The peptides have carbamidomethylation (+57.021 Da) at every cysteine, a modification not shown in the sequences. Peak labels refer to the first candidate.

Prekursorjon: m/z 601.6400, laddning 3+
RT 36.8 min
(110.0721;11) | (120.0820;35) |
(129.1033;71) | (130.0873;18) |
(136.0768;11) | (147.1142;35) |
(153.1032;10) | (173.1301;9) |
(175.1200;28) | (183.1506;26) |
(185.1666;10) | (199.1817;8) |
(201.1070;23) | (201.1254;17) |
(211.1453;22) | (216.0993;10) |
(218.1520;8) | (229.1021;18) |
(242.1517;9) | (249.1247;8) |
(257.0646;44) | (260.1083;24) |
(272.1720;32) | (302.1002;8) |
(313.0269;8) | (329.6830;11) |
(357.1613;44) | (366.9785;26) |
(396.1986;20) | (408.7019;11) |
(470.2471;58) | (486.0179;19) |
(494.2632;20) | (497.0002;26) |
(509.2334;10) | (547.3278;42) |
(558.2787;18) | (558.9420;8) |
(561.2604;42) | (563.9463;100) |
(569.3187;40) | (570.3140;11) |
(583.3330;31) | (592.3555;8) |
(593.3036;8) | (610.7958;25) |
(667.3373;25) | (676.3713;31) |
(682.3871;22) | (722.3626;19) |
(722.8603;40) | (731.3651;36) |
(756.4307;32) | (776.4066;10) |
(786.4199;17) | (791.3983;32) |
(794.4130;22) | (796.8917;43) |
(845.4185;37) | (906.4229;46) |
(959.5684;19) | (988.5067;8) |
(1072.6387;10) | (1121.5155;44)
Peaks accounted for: 147.1142 y1+, 547.3278 y5+, 676.3713 y6+, 791.3983 y7+, 396.1986 y7++, 906.4229 y8+, 1121.5155 y10+, 561.2604 y10++, 610.7958 y11++, 667.3373 y12++, 731.3651 y13++, 796.8917 y14++, 845.4185 y15++, 563.9463 y15+++, 211.1453 b2+, 470.2471 b4+, 583.3330 b5+, 129.1033 y1-H2O+, 130.0873 y1-NH3+, 329.6830 y6-H2O++, 509.2334 y9-NH3++, 722.3626 y13-H2O++, 722.8603 y13-NH3++, 183.1506 a2+, 201.1070 internal-PM-CO, 216.0993 internal-SQ, 229.1021 internal-PM, 242.1517 internal-QL, 260.1083 internal-MQ, 357.1613 internal-PMQ, 569.3187 internal-PMQLV
Candidates:
- LPMQLVSQDDESGQKK, 99%
PTMs: none
Calculated mass: 1801.8880 Da
Matched intensity: 66%
Protein match: Nuclear pore membrane glycoprotein 210 (NUP210, Q8TEM1)
Location: 823-838
Neutral mass: 1801.898 Da
Stretches of unproven order: S7-Q8, S12-K15

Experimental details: This one is from Homo sapiens. Fragmentation was done with HCD.